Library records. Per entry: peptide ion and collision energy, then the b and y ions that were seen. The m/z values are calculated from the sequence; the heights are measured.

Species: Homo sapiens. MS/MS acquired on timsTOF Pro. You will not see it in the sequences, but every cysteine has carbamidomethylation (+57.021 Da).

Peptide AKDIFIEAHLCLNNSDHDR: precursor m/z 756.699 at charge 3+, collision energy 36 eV
315.166 52 b3
427.205 25 y3
428.250 28 b4
429.178 42 y7^2+
513.274 45 b9^2+
542.232 22 y4
565.736 49 y9^2+
575.319 44 b5
622.278 71 y10^2+
629.264 21 y5
649.832 47 b11^2+
688.403 18 b6
690.807 48 y11^2+
743.307 35 y6
790.847 57 y13^2+
817.445 28 b7
820.417 47 b14^2+
847.389 59 y14^2+
857.350 24 y7
920.923 47 y15^2+
921.446 36 b16^2+
970.434 27 y8
989.976 18 b17^2+
1034.979 100 y17^2+
1130.464 30 y9
1243.548 12 y10
1380.607 25 y11
1451.644 17 y12

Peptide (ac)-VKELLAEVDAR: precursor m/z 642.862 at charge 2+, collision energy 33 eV
512.308 31 b4
625.392 44 b5
660.331 100 y6
773.415 62 y7
825.472 49 b7
886.499 66 y8

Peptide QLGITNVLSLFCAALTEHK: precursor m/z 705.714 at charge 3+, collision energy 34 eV
514.262 83 y4
627.346 60 y5
698.383 53 y6
769.420 50 y7
852.443 64 y15^2+
926.531 60 b9
929.451 29 y8
994.038 100 y18^2+
1076.519 45 y9

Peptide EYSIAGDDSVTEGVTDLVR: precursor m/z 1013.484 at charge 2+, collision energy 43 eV
380.145 42 b3
387.271 64 y3
493.229 35 b4
502.298 61 y4
564.266 56 b5
603.346 39 y5
621.288 67 b6
702.414 38 y6
736.315 100 b7
759.436 71 y7
851.342 46 b8
888.479 36 y8
989.526 86 y9
1037.442 44 b10
1088.595 49 y10
1175.627 39 y11
1267.532 49 b12
1290.654 28 y12
1324.554 38 b13
1423.622 32 b14
1462.702 22 y14
1533.739 34 y15

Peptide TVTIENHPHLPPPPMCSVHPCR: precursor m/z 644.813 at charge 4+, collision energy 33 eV
432.202 58 y3
569.261 42 y4
572.246 41 y9^2+
620.773 100 y10^2+
669.299 39 y11^2+
717.826 21 y12^2+
755.362 28 y6
795.400 29 b7
915.392 30 y7
1004.493 44 b18^2+
1046.433 39 y8
1081.496 58 y18^2+
1143.486 18 y9
1240.538 49 y10

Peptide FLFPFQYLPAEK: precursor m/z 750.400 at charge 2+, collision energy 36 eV
261.160 55 b2
444.245 70 y4
720.393 100 y6
780.408 37 b6
848.451 56 y7
943.471 69 b7
995.520 46 y8
1092.572 43 y9
1239.641 38 y10

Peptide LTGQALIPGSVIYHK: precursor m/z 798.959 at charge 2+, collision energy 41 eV
400.219 49 b4
447.235 48 y3
471.256 30 b5
584.340 81 b6
697.424 42 b7
746.420 75 y6
900.494 70 y8
1013.578 48 y9
1126.662 100 y10
1197.699 25 y11

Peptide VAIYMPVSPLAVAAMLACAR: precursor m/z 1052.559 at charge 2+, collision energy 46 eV
284.197 94 b3
447.260 71 b4
578.301 17 b5
590.308 48 y5
721.348 88 y6
774.422 43 b7
792.385 100 y7
861.454 68 b8
863.423 47 y8
962.491 65 y9
1033.528 46 y10
1146.612 26 y11
1243.665 72 y12
1330.697 67 y13
1526.818 8 y15

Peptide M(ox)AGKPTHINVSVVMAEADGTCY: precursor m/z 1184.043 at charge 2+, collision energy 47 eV
342.112 77 y2
404.196 91 b4
500.181 47 y4
615.208 54 y5
686.245 31 y6
739.356 100 b7
815.288 43 y7
852.440 77 b8
886.325 36 y8
966.483 95 b9
1017.365 47 y9
1065.551 44 b10
1116.434 68 y10
1152.583 39 b11
1215.502 53 y11
1302.534 55 y12
1481.760 66 b14
1681.840 48 b16

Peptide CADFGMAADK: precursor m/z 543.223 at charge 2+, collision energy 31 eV
347.102 100 b3
404.214 59 y4
535.254 26 y5
551.192 43 b5
592.276 72 y6
739.344 7 y7
854.371 59 y8
925.408 56 y9